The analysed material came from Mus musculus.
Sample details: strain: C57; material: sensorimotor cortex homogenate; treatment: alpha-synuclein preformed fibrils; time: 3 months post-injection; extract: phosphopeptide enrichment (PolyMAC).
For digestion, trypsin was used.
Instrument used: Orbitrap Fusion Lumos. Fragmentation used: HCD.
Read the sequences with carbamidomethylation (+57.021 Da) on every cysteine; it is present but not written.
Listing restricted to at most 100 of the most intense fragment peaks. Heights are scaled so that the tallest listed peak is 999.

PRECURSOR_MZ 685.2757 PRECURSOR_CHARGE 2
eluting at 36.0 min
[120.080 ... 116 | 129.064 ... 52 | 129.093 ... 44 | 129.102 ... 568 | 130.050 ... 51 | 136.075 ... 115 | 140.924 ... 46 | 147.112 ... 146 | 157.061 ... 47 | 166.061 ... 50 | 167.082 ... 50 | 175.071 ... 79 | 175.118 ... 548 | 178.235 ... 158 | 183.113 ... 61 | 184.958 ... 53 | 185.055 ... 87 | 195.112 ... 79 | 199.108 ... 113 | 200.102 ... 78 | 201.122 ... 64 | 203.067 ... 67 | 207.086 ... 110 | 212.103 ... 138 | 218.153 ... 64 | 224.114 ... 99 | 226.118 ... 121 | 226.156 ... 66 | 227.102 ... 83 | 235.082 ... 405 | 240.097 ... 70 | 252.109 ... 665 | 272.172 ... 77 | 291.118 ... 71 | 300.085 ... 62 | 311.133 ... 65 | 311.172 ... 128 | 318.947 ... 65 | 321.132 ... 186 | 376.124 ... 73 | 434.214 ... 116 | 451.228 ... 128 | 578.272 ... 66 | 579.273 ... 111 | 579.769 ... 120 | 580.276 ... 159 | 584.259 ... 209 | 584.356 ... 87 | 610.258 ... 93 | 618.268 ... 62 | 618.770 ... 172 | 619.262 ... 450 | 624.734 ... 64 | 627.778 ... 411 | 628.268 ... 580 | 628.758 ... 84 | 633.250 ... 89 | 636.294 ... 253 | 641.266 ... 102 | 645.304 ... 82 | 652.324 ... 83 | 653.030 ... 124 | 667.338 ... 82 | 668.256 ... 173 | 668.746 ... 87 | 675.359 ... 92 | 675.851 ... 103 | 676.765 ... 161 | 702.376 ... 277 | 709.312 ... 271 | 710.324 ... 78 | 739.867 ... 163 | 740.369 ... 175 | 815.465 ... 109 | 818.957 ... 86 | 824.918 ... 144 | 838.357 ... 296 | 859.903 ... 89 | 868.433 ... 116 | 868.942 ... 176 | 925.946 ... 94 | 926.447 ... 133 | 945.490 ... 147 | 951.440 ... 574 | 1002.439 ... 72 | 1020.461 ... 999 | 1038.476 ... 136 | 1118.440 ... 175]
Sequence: NHS(+79.97)LEEEFER
Chance of being right: 0.99
Modifications: phosphorylation on S3; Calculated mass: 1368.5347 Da; Mass error: +1.5 ppm; Share of listed intensity explained: 35%; Bond coverage: 7 of 9; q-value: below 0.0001; Protein match: PEX5-related protein (Pex5l, Q8C437); Protein positions: 200-209; Order taken from the database: N1-H2, F8-E9
Marked peaks: 175.12 y1, 451.23 y3, 580.28 y4, 709.31 y5, 838.36 y6, 951.44 y7, 1118.44 y8, 252.11 b2, 1020.46 y8-98, 235.08 b2-17, 321.13 b3-98, 434.21 b4-98, 224.11 a2, 676.77 p-17^2, 120.08 Imm-F